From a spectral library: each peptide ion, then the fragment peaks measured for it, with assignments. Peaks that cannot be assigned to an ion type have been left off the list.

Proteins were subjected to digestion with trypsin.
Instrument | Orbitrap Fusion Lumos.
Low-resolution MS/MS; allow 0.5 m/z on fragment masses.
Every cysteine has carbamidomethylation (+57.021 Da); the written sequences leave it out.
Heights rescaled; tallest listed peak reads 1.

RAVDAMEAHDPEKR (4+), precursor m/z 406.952
* 175.10/0.14 (y1)
* 228.17/0.09 (b2)
* 265.26/0.24 (y4^2)
* 303.19/0.26 (y2)
* 327.23/0.17 (b3)
* 371.56/0.08 (y9^3)
* 387.59/0.11 (b7^2)
* 391.45/0.44 (y6^2)
* 426.87/0.39 (y7^2)
* 432.30/0.11 (y3)
* 442.24/1.00 (b4)
* 482.41/0.43 (b9-18^2 or y8-18^2)
* 491.43/0.45 (y8^2 or b9^2)
* 513.31/0.79 (b5)
* 529.35/0.78 (y4)
* 548.94/0.15 (b10^2)
* 556.96/0.36 (y9^2)
* 592.46/0.08 (y10^2)
* 644.40/0.48 (y5)
* 773.47/0.07 (b7)
* 781.48/0.08 (y6)
* 844.48/0.09 (b8)
* 852.50/0.09 (y7)
Estimated confidence: 99%

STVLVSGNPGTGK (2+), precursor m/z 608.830
* 270.18/0.29 (b3-18)
* 288.10/0.22 (b3)
* 359.27/0.18 (y8^2)
* 401.29/0.23 (b4)
* 459.26/0.58 (y5)
* 573.37/0.19 (y6)
* 630.39/0.26 (y7)
* 717.39/0.97 (y8)
* 816.49/1.00 (y9)
* 929.61/0.60 (y10)
Estimated confidence: 99%